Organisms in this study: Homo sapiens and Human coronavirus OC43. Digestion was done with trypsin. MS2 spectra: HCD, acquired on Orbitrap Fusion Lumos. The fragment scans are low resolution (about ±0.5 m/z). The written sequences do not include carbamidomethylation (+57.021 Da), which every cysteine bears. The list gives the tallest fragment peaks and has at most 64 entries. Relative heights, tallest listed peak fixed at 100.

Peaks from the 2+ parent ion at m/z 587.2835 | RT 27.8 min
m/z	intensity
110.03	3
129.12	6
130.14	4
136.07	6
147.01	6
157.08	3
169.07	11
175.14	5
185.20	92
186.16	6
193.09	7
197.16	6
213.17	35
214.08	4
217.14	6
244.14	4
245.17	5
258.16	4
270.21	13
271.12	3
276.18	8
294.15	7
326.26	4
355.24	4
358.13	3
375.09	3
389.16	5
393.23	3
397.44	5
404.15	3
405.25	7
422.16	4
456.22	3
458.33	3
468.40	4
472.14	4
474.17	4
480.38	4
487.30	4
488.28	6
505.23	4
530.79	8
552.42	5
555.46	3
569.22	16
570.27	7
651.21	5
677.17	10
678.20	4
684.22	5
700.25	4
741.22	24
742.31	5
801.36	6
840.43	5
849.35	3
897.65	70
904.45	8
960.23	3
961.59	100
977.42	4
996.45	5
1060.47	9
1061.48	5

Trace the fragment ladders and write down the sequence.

The precursor ion (m/z 587.2835, charge 2+) has a neutral mass of 1172.552 Da.

y series from the C-terminal end, starting value H2O + H+ (19.018):
y1 147.01: +127.99 = K/Q
y2 294.15: +147.14 = a mass that would fit F, or M(+15.99)
y3 422.16: +128.01 = K/Q
y4 569.22: +147.06 = F
y5 684.22: +115.00 = D
y6 741.22: +57.00 = G
y7 904.45: +163.23 = Y
y8 961.59: +57.14 = G
y9 1060.47: +98.88 = V
How far from the last y ion to MH+? 113.09 = L/I

b ladder as read from the N-terminus, with a proton (1.007) as the base:
b2 213.17: +212.16 = a gap that may be D + P, or L/I + V (this step gives no order)
b3 270.21: +57.04 = G

So far the sequence reads LVGYGDF(K/Q){147.14}(K/Q), with masses in place of the unread parts. Each L may be isoleucine.

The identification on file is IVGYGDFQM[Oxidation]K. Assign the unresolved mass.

- M[Oxidation]: calculated 147.035, observed 147.14
Peptide mass: 1172.554 Da (calculated).

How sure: confident, 99%
Assigned peaks: y8 (961.59), a2 (185.20), b2 (213.17), y6 (741.22), y4 (569.22), b3 (270.21), y9 (1060.47), y9^2+ (530.79), y7 (904.45), y2-H2O (276.18), y4 M+1 (570.27), y2 (294.15), imm Y (136.07), y1-H2O (129.12), y1 (147.01), y5 (684.22), y9 M+1 (1061.48), y6 M+1 (742.31), y3 (422.16), y3-H2O (404.15)